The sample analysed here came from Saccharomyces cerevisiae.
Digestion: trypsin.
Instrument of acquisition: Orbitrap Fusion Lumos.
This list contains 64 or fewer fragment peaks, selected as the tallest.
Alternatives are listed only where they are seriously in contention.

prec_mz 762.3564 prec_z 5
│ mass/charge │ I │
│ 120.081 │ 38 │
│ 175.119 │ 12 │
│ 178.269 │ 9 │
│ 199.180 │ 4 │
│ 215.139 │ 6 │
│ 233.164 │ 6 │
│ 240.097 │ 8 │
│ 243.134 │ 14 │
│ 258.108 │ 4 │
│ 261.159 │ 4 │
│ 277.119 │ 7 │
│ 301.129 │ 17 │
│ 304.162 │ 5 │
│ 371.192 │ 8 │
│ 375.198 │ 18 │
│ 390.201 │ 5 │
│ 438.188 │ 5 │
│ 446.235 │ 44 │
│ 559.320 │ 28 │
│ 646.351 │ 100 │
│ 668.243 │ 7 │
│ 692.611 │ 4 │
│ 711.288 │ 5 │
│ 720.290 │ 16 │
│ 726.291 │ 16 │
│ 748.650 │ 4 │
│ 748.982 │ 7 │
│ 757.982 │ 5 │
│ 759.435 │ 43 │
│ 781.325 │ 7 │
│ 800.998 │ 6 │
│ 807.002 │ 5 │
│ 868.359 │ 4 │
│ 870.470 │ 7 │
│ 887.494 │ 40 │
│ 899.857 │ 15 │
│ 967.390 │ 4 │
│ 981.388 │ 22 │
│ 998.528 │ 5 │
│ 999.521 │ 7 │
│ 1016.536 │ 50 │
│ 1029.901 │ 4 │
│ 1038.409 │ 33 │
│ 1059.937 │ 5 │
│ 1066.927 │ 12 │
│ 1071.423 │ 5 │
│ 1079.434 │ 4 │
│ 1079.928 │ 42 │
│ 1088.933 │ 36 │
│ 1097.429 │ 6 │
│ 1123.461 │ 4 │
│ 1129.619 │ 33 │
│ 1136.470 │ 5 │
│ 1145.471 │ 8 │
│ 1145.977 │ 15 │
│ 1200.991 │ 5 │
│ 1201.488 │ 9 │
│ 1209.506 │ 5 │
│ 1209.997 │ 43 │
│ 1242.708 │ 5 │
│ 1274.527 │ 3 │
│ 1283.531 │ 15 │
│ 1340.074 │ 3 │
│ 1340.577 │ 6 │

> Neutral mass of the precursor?
A neutral mass of 3806.746 Da follows from (m/z − 1.00728) × 5.

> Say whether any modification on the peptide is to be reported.
Yes, the following: deamidation on N4.

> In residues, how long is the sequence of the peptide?
Its length is 32 residues.

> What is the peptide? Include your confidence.
* YHHN(+0.98)DISNDSQSHFDYNTLEFIIEQLSIAAER, 95%

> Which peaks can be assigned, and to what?
175.119 (y1); 304.162 (y2); 375.198 (y3); 446.235 (y4); 559.320 (y5); 646.351 (y6); 759.435 (y7); 887.494 (y8); 1016.536 (y9); 1129.619 (y10); 1242.708 (y11); 301.129 (b2); 438.188 (b3); 668.243 (b5); 781.325 (b6); 868.359 (b7); 1097.429 (b9); 899.857 (b15²⁺); 981.388 (b16²⁺); 1038.409 (b17²⁺); 692.611 (b17³⁺); 1088.933 (b18²⁺); 726.291 (b18³⁺); 1145.471 (b19²⁺); 1209.997 (b20²⁺); 807.002 (b20³⁺); 1283.531 (b21²⁺); 1340.074 (b22²⁺); 870.470 (y8-NH3); 998.528 (y9-H2O); 1029.901 (b17-NH3²⁺); 1079.928 (b18-H2O²⁺); 1136.470 (b19-H2O²⁺); 1200.991 (b20-H2O²⁺); 1201.488 (b20-NH3²⁺); 1274.527 (b21-H2O²⁺); 215.139 (int TL); 233.164 (int FI-CO); 240.097 (int EQ-H2O); 243.134 (int LE); 258.108 (int EQ); 261.159 (int FI); 277.119 (int EF); 371.192 (int IEQ); 390.201 (int LEF); 120.081 (immonium F); 1145.977 (b19²⁺ iso1); 1340.577 (b22²⁺ iso1)

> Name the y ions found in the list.
y1, y2, y3, y4, y5, y6, y7, y8, y9, y10 and y11.

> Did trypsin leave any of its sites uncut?
Count: 0.